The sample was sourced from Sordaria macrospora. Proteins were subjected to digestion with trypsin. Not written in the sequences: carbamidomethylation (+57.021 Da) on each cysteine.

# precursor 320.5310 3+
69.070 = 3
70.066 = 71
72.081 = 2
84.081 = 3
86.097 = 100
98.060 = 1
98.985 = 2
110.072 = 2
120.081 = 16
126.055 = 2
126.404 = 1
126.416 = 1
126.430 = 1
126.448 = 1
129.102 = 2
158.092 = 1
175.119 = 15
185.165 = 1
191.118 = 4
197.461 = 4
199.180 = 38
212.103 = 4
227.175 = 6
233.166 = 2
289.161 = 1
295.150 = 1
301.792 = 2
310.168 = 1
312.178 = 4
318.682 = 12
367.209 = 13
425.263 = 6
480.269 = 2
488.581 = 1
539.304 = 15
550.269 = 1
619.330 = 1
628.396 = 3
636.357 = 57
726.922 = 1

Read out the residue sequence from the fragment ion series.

Neutral mass 958.571 Da (precursor m/z 320.5310, 3+).

The y ladder begins at 19.018 (water plus a proton) and is read from the C-terminus:
y1 175.119: +156.101 = R
y2 312.178: +137.059 = H
y3 425.263: +113.085 = L/I
y4 539.304: +114.041 = N
y5 636.357: +97.053 = P
Spacing between the final y ion and MH+: 323.22 = a stretch of undetermined residues

Together the steps give [323.22 Da]PNLHR, with each open stretch written as its mass. Mass does not tell L from I, so L stands for either.

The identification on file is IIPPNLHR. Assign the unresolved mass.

- IIP: calculated 323.221, observed 323.22
The peptide's calculated mass is 958.571 Da.

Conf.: 99%
Identified fragments:
immonium L/I: 86.10
immonium P: 70.07
y5: 636.36
a2: 199.18
y4: 539.30
y1: 175.12
y6(2+): 367.21
y5(2+): 318.68
b2: 227.18
y3: 425.26
internal-PN: 212.10
y2: 312.18
immonium H: 110.07
y5-17(2+): 310.17
y2-17: 295.15
y5-17: 619.33
y1-17: 158.09